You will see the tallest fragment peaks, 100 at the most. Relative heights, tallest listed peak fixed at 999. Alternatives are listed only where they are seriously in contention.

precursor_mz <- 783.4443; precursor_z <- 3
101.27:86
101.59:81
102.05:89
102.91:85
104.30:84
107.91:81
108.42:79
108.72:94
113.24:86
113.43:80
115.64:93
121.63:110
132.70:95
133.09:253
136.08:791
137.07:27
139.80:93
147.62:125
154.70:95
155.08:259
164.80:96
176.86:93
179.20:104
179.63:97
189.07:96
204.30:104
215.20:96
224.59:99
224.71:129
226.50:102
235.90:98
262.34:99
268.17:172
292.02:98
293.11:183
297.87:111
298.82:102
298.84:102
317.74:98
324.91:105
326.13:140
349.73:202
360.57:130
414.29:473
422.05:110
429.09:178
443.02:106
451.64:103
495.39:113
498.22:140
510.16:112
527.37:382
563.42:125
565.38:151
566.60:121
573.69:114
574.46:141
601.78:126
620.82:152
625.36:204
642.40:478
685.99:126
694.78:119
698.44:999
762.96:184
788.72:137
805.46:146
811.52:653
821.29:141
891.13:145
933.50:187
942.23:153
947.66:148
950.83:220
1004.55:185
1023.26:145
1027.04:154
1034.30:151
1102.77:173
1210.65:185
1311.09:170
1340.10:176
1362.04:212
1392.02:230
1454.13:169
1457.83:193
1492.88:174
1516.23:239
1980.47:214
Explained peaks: 642.40 y6, 805.46 y7, 1004.55 y9, 414.29 b2, 527.37 b3, 698.44 b5, 811.52 b6, 625.36 y6-NH3, 268.17 int. PGL, 102.05 imm. E, 136.08 imm. Y
What it could be:
1) [TMT6plex]-ALLNGLYELQAQYPGLLSR - 90%
Formula: C105[13C]4H175N26[15N]O30; Calculated monoisotopic mass: 2347.3103 Da; Mass error: +0.3 ppm; Intensity explained: 31%; Observed mass: 2347.311 Da; Residues whose order the peaks leave open: A1-L2, N4-G5, Y7-Q10, A11-Q12, P14-R19

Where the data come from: Taxon: Cyprinodon variegatus. Sample details: run type: fraction series; material: liver; sex: male; TMT mix: 5 ethinyl estradiol 100 ng/L pools and 5 solvent control (DMSO) pools; time: 7 days exposure. Protease used: trypsin. For these measurements the instrument was LTQ Orbitrap Elite.